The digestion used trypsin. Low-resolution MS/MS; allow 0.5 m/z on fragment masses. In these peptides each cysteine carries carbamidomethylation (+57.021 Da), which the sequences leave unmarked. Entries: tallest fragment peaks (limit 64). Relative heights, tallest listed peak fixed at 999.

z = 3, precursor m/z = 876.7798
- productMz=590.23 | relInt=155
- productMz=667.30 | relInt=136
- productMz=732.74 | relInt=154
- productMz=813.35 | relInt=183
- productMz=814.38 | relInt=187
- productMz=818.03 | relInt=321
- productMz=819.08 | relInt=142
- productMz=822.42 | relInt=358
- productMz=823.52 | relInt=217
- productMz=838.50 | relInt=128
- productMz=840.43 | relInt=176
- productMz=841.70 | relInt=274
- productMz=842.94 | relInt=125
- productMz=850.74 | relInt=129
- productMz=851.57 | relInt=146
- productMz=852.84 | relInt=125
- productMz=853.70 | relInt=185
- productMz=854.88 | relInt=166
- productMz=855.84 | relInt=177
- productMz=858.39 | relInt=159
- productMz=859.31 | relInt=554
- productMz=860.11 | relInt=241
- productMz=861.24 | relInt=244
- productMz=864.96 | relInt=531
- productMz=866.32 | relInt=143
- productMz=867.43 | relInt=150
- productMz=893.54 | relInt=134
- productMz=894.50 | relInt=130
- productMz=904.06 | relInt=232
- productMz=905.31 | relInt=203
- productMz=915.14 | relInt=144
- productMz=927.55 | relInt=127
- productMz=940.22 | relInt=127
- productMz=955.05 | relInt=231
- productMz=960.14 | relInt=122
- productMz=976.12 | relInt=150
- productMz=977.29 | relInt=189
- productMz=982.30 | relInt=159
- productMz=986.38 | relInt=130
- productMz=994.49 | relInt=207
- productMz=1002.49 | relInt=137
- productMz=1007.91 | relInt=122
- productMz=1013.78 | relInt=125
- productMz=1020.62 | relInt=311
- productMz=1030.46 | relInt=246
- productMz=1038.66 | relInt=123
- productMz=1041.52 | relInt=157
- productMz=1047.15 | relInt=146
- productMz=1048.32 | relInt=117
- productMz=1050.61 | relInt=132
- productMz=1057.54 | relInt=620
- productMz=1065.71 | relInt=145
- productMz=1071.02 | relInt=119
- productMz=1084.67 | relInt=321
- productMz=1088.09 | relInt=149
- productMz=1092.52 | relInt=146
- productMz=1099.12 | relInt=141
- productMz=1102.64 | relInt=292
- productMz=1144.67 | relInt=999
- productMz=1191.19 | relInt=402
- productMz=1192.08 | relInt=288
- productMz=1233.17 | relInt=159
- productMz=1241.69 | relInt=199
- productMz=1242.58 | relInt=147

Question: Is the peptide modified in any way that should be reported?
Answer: None to report.

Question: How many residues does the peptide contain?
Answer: Length: 23 residues.

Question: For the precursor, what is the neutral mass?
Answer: Result 2627.318 Da; calc: (m/z − 1.00728) × 3.

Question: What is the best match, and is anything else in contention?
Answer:
1. FFEPLKTPEFVEVATATMENVTK | confident

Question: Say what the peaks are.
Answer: y_5+ = 590.23; b_14++ = 818.03; y_7+ = 822.42; y_7+ isotope = 823.52; y_8+ = 893.54; b_16++ = 904.06; y_9+ = 994.49; y_10+ = 1065.71; b_19++ = 1084.67; b_21++ = 1191.19

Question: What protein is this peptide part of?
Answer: Vacuolar protein sorting-associated protein 13A (A0A8W8JIM8), residues 1286 to 1308; it is shared, with other genes numbering 4.

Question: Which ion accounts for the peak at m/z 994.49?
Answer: The annotation at m/z 994.49 is y_9+, which stands for the last 9 residues (TATMENVTK), charge 1+.

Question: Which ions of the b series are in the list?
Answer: b14, b16, b19 and b21.

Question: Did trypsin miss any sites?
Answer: missed=1; after K6.